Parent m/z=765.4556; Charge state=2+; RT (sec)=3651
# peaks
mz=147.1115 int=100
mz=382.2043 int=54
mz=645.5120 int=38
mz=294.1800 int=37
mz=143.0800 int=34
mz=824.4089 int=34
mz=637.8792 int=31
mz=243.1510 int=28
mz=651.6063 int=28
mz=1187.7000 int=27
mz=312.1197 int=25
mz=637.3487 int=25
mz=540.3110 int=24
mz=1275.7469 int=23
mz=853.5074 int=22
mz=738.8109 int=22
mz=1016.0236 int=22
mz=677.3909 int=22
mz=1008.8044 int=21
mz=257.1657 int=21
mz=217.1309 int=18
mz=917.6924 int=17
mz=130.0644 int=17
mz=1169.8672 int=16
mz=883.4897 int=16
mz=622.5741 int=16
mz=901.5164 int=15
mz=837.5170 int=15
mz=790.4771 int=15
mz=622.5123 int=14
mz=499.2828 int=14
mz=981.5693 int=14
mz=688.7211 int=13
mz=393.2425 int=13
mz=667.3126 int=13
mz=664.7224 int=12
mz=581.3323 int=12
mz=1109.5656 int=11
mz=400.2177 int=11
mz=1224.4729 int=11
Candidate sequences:
* [+43.0058]-VISGVLQLGNIVFK (0.90)
Elemental formula: C71H120N18O19
Monoisotopic mass: 1528.8977 Da
Intensity explained: 43%
Source protein: Myosin-9 (MYH9, P35579)
Protein positions: 342-355
Precursor neutral mass: 1528.897 Da
Order taken from the database: L6-Q7, G9-I11
Annotated peaks:
y1 +K 147.1115
y2 +F 294.1800
y3 +V 393.2425
y6 +GNI 677.3909
y7 +L 790.4771
y11 1187.7000
y12++ +S 637.8792
b1 +[+43.0058]-V 143.0800
b4 +ISG 400.2177
b5 +V 499.2828
b8 +LQL 853.5074
y8-NH3 901.5164
b4-H2O 382.2043

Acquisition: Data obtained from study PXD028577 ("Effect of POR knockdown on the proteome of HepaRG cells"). Origin (species): Homo sapiens. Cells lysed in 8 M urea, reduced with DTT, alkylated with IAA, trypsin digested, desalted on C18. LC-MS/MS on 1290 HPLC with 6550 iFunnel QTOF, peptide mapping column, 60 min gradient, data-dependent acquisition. Peptides were produced with trypsin as the protease. The measurements were made on 6550 iFunnel Q-TOF LC/MS.